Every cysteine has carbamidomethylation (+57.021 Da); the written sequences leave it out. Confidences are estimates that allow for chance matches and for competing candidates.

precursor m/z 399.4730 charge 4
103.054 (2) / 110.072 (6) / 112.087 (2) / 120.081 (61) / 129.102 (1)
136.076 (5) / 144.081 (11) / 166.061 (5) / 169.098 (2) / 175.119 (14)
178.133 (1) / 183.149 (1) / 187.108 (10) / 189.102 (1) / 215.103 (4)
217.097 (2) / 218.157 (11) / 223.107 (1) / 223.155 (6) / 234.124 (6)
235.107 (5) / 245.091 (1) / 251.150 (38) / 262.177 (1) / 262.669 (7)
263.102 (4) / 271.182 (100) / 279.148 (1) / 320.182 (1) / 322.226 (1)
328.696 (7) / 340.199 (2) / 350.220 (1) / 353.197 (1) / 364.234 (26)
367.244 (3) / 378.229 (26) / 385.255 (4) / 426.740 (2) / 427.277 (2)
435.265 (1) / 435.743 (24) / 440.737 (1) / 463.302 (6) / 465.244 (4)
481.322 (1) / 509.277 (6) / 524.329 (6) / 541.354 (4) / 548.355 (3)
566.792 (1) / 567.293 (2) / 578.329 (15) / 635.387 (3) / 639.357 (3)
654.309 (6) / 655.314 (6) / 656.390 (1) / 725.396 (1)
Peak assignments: y(1) = 175.119, y(4) = 541.354, y(4)++ = 271.182, y(5) = 656.390, y(5)++ = 328.696, y(6)++ = 378.229, y(7)++ = 435.743, y(8)++ = 509.277, y(9)++ = 566.792, b(2) = 251.150, b(3) = 364.234, b(4) = 463.302, b(5) = 578.329, b(6) = 725.396, y(3)-NH3 = 427.277, y(4)-NH3 = 524.329, y(4)-NH3++ = 262.669, y(5)-NH3 = 639.357, y(5)-NH3++ = 320.182, y(7)-H2O++ = 426.740, a(2) = 223.155, int(VD-CO) = 187.108, int(VD) = 215.103, int(DF-CO) = 235.107, int(DF) = 263.102, int(HIV) = 350.220, int(PLR) = 367.244, int(HIVD) = 465.244, immonium H = 110.072, immonium R-NH3 = 112.087, immonium F = 120.081, y(9)++ M+1 = 567.293
Candidates:
* LHIVDFDVDPLRR - 99%
Formula: C72H115N21O20
Error: +0.1 ppm
Backbone bonds with an ion: 9 of 12
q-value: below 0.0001
Source protein: Sodium-coupled monocarboxylate transporter 2 (Slc5a12, Q49B93)
Residues: 223-235
Species: Mus musculus
Precursor neutral mass: 1593.863 Da

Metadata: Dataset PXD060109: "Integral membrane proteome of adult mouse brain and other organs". Taxon: Mus musculus. Recorded for this sample: genotype: wild type; material: kidney; extract: integral membrane fraction (carbonate-extracted); time: adult. Proteins were subjected to digestion with trypsin.